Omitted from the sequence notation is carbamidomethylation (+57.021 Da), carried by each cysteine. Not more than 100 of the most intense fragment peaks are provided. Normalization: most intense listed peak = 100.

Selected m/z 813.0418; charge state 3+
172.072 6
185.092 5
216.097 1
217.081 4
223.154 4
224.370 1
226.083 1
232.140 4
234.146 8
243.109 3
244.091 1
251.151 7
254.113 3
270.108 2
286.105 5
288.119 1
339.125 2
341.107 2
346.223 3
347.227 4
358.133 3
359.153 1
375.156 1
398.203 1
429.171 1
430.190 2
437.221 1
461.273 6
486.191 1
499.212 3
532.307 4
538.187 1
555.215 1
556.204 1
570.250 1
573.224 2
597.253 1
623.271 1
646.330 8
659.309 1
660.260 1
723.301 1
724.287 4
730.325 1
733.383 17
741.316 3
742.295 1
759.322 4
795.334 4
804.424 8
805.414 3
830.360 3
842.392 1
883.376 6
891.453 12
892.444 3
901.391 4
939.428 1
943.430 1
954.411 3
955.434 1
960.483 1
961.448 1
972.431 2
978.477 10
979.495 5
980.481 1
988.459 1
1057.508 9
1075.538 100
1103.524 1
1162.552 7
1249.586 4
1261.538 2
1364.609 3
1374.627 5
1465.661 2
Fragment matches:
172.072 → b2
185.092 → internal SP
216.097 → internal QS
217.081 → internal TD
226.083 → b3-NH3
234.146 → y2
243.109 → b3
244.091 → internal DQ
270.108 → internal ATD-H2O
288.119 → internal ATD
341.107 → b4-NH3
347.227 → y3
358.133 → b4
359.153 → internal AATD
429.171 → internal NADQ
430.190 → internal PSSAS
437.221 → y9-H2O++
461.273 → y4
486.191 → b5
532.307 → y5
555.215 → b6-H2O
556.204 → b6-NH3
573.224 → b6
660.260 → b7
733.383 → y7
741.316 → b8-H2O
742.295 → b8-NH3
759.322 → b8
804.424 → y8
830.360 → b9
883.376 → b10-H2O
891.453 → y9
901.391 → b10
954.411 → b11-H2O
960.483 → y10-H2O
961.448 → y10-NH3
972.431 → b11
978.477 → y10
1057.508 → y11-H2O
1075.538 → y11
1162.552 → y12
1249.586 → y13
1364.609 → y14
1465.661 → y15
Suggested sequence: GNADQSSVAAATDSSPSSASNANLSK
Estimated probability: 0.99
PTMs: none | Matched intensity: 76% | Cleavages seen: 22 of 25 | Protein match: Ntf2 and rrm domain-containing protein (BJF96_g1636, A0AA44WSM4) | Taxon: Verticillium dahliae | Observed mass: 2436.104 Da | Order taken from the database: G1-N2, S20-N21, S25-K26

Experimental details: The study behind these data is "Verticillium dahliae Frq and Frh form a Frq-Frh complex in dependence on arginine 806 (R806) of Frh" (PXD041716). In terms of species, the sample is from Verticillium dahliae JR2. The proteins had been digested by trypsin. Instrument used: Q Exactive HF. Multiply charged fragments may be listed at their singly charged m/z, since the data were charge-deconvoluted.